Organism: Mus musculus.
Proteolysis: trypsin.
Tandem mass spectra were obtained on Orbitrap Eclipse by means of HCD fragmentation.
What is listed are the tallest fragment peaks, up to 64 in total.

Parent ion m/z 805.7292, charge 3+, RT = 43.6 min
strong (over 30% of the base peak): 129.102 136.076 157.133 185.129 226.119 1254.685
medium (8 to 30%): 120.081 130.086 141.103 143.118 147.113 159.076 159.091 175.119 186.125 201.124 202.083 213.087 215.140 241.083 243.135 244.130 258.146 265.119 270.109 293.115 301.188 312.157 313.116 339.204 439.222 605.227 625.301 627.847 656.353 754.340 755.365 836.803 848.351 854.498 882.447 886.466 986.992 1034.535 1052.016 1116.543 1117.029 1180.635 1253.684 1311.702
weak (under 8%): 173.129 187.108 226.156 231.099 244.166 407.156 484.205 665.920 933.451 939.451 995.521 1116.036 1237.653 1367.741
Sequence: ALEESNYELEGK(cam)IKEWYEK
Est. probability: 40%
Could also be: ALEESNYELE(cam)GKIKEWYEK, probability 20%; ALEESNYE(cam)LEGKIKEWYEK, probability 20%; ALEESNYELEGKIK(cam)EWYEK, probability 5%
These differ only in where the modification sits.
Observed mass: 2414.166 Da
Assigned peaks (top candidate): 129.102: y1-H2O+ | 130.086: y1-NH3+ | 136.076: imm Y | 147.113: y1+ | 157.133: a2+ | 159.091: imm W | 185.129: b2+ | 258.146: y2-H2O+ | 407.156: int(NYE) | 439.222: y3+ | 625.301: y4+ | 754.340: y5+ | 882.447: y6+ | 886.466: y13++ | 986.992: y15++ | 995.521: y7+ | 1116.036: y17++ | 1116.543: y17++ M+1 | 1180.635: y8+ | 1237.653: y9+